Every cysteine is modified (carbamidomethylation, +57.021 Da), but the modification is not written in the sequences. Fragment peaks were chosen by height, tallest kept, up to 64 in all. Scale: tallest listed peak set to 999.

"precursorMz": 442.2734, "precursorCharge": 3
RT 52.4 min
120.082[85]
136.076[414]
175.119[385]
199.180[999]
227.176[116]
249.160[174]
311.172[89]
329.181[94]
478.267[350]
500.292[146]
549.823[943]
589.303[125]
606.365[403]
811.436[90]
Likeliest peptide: ILVANRGEIAIR
Certainty: probable
Modified residues: none
Chemical formula: C58H105N19O16
Theoretical neutral mass: 1323.7987 Da
Precursor error: -0.2 ppm
Explained intensity: 68%
Bonds covered: 4 of 11
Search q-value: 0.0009
Peak annotations: 175.119 -> y1; 500.292 -> y9²⁺; 549.823 -> y10²⁺; 606.365 -> y11²⁺; 227.176 -> b2; 199.180 -> a2

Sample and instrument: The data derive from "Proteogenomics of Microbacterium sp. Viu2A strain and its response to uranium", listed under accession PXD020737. Organism(s): Microbacterium sp. Experimental condition: strain: Viu2A. Protease: trypsin. These spectra were measured on Q Exactive HF.